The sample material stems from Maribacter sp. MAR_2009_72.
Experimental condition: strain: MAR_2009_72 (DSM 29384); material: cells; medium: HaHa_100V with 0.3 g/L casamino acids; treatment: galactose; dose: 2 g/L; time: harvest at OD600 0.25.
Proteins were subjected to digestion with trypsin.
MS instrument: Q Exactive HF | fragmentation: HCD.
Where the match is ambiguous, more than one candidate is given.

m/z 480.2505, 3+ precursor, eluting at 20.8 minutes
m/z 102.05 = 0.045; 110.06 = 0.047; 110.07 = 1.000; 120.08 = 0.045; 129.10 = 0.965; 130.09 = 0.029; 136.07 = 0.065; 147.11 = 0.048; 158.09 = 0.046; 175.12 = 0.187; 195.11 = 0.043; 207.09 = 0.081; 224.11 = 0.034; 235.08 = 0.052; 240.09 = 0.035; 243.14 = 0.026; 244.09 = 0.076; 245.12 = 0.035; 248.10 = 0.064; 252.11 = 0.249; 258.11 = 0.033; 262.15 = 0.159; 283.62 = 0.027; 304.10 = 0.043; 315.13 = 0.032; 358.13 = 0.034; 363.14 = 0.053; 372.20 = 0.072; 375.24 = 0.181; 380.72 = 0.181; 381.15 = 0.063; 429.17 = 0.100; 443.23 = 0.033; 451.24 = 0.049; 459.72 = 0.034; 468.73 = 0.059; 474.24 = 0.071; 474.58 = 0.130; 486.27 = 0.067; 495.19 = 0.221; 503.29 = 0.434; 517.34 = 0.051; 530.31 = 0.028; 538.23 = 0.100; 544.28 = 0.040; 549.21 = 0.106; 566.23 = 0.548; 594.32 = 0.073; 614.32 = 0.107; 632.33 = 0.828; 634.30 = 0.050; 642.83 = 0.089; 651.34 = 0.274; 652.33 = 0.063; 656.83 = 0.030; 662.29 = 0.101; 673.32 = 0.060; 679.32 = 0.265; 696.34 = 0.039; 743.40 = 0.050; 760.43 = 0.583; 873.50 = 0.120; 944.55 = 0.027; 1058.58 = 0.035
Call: HNENALKEQLSR, 99%
Modified residues: none | Formula: C59H99N21O21 | Theoretical neutral mass: 1437.7324 Da | Precursor error: -1.9 ppm | Intensity explained: 80% | Observed mass: 1437.730 Da | Order not fixed by the main ion series: none
Labelled peaks: {"y1": 175.12, "y2": 262.15, "y3": 375.24, "y4": 503.29, "y5": 632.33, "y6": 760.43, "y6^2": 380.72, "y7": 873.50, "y8": 944.55, "y9": 1058.58, "y10^2": 594.32, "y11^2": 651.34, "b2": 252.11, "b3": 381.15, "b4": 495.19, "b4^2": 248.10, "b5": 566.23, "b5^2": 283.62, "b6": 679.32, "b8^2": 468.73, "y1-NH3": 158.09, "y2-NH3": 245.12, "y4-NH3": 486.27, "y4-H2O^2": 243.14, "y5-H2O": 614.32, "y6-NH3": 743.40, "y6-NH3^2": 372.20, "y11-NH3^2": 642.83, "b2-NH3": 235.08, "b3-H2O": 363.14, "b5-NH3": 549.21, "b6-NH3": 662.29, "b8-H2O^2": 459.72, "a2": 224.11, "a5": 538.23, "prec-H2O^3": 474.24, "prec-NH3^3": 474.58, "int EQ-H2O": 240.09, "int NE": 244.09, "int EQ": 258.11, "int ENA": 315.13, "int NEN": 358.13, "int NENA": 429.17, "E immonium": 102.05, "H immonium": 110.07}